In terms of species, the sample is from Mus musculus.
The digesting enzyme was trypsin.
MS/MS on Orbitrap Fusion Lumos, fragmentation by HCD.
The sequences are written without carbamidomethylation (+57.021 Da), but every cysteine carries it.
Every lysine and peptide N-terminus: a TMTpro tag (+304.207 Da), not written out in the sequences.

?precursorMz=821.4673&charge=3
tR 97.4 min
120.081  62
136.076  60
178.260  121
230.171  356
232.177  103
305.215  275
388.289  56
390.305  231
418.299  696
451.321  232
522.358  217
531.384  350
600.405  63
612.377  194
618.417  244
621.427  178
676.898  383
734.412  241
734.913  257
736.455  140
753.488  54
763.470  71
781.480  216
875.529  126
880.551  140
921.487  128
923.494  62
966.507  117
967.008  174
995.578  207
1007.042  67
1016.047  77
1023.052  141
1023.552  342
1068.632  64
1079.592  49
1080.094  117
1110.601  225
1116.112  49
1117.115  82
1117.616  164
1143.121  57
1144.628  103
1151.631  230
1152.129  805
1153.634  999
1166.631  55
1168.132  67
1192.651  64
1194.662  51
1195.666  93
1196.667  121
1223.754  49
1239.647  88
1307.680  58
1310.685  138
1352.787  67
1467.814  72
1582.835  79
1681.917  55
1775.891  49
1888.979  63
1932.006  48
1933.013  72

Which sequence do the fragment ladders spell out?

In neutral form, the 3+ precursor at m/z 821.4673 has a mass of 2461.380 Da.

Starting from water plus a proton (19.018), the y series reads from the C-terminus:
y1 451.321: +432.303 = K(+304.21)
y2 522.358: +71.037 = A
y3 621.427: +99.069 = V
y4 736.455: +115.028 = D
y 1223.754: +487.299 = a gap that this step does not resolve
y 1352.787: +129.033 = E
y 1467.814: +115.027 = D
y 1582.835: +115.021 = D
y 1681.917: +99.082 = V
y 1932.006: +250.089 = a gap that may be S + Y (this step gives no order)
Last y ion to whole peptide (MH+): 530.38 = tentatively L/I + L/I, after taking off the terminal +304.21

Here is the b series, read from the N-terminus and starting from a proton (1.007):
b1 418.299: +417.292 = L/I with the terminal +304.21
b2 531.384: +113.085 = L/I
b3 618.417: +87.033 = S
b4 781.480: +163.063 = Y
b5 880.551: +99.071 = V
b6 995.578: +115.027 = D
b7 1110.601: +115.023 = D
b8 1239.647: +129.046 = E
b9 1310.685: +71.038 = A

The complement of y 736.455 lies 416.25 from b 1310.685: a gap that this step does not resolve

Partial sequence: LLSYVDDEA<gap 416.25>DVAK. L stands for leucine or isoleucine, which have the same mass.

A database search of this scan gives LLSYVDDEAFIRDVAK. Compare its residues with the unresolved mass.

- FIR: calculated 416.254, observed 416.25
Total: 2461.371 Da calculated, 2461.380 Da from the precursor.

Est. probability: 99%
Fragment assignments: 451.32: y1; 522.36: y2; 621.43: y3; 736.46: y4; 1223.75: y8; 612.38: y8++; 1352.79: y9; 676.90: y9++; 1467.81: y10; 734.41: y10++; 1582.84: y11; 1681.92: y12; 1932.01: y14; 966.51: y14++; 1023.05: y15++; 418.30: b1; 531.38: b2; 618.42: b3; 781.48: b4; 880.55: b5; 995.58: b6; 1110.60: b7; 1239.65: b8; 1310.69: b9; 921.49: b13++; 875.53: y5-NH3; 600.41: b3-H2O; 763.47: b4-H2O; 390.31: a1; 753.49: a4; 120.08: Imm-F; 136.08: Imm-Y; 305.22: whole tag; 734.91: y10++ 13C; 967.01: y14++ 13C; 1933.01: y14 13C